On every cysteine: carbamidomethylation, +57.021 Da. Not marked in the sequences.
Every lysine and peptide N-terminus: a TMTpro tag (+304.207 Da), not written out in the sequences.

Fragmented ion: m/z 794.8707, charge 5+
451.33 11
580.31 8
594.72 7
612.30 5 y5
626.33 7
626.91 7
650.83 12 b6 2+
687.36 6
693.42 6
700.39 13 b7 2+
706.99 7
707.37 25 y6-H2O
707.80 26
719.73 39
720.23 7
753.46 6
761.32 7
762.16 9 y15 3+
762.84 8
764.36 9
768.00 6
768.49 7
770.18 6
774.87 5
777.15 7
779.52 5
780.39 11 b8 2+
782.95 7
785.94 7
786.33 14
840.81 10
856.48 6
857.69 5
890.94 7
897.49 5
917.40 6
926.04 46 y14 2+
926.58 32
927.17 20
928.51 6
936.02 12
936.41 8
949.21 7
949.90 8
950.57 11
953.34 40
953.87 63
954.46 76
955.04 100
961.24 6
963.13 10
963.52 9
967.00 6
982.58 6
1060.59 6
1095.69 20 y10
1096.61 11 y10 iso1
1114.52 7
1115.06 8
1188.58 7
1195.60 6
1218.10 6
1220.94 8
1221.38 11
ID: KLSYAEVCQKPPKEPSSVLVQPLR
Estimated confidence: very likely
Chemical formula: C155[13C]28H305N37[15N]8O48S | Intensity explained: 17% | Bond coverage: 7 of 23 | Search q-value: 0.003 | Protein's organism: Homo sapiens

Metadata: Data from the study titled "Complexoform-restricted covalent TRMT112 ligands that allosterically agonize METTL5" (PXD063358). Species of origin: Homo sapiens. The sample: strain: Ramos; material: cells; extract: streptavidin enrichment of probe-labelled proteins (protein-directed ABPP); method: TMT multiplex, MS3, Orbitrap; multiplexed conditions: DMSO or competitors FWG-1A, FWG-1B, FWG-2A, FWG-2B (50 µM, 3 h) followed by alkyne probes FWG-3A, FWG-3B, FWG-4A, FWG-4B (10 µM, 1 h); fraction: 01. The digesting enzyme was trypsin. Fragmentation was carried out by CID. Fragment m/z values are accurate only to about 0.5.